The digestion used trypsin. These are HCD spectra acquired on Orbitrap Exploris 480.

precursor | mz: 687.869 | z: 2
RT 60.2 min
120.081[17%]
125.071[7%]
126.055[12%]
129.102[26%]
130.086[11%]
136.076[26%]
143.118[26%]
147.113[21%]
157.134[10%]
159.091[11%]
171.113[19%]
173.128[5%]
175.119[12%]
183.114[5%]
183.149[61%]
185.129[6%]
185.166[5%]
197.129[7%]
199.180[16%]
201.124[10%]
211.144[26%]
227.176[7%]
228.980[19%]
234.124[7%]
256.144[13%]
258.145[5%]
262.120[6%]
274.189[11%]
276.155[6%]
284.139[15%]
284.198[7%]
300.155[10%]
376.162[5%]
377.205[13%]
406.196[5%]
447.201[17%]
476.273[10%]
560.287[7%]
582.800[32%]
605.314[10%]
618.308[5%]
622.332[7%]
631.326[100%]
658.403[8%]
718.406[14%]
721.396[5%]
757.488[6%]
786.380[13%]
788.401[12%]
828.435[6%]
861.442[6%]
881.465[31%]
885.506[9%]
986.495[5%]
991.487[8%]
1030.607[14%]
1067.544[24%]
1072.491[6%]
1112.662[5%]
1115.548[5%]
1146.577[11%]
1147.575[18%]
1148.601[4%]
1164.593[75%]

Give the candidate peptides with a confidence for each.
LPPWYLEVTEK
ID confidence: confident, 99%

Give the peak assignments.
y10++ at 631.33, y9+ at 1164.59, a2+ at 183.15, y9++ at 582.80, y7+ at 881.47, b2+ at 211.14, y1-H2O+ at 129.10, imm(Y) at 136.08, y8+ at 1067.54, y1+ at 147.11, y9-NH3+ at 1147.58, int PWY at 447.20, int PW at 284.14, y6+ at 718.41, int PPWYLE at 786.38, y3+ at 377.21, int PW-CO at 256.14, int PWYLEV at 788.40, y9-H2O+ at 1146.58, imm(W) at 159.09, y1-NH3+ at 130.09, y5+ at 605.31, int VT at 201.12, y4+ at 476.27, int PWYL at 560.29, y2+ at 276.16, int VT-H2O at 183.11, int VT-CO at 173.13, y2-H2O+ at 258.15, int YLE at 406.20

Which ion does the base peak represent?
Peak m/z 631.326 -> y10++: the last 10 residues (PPWYLEVTEK), charge 2+.

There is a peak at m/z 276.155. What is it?
The signal at m/z 276.155 is annotated y2+: the last 2 residues (EK), charge 1+.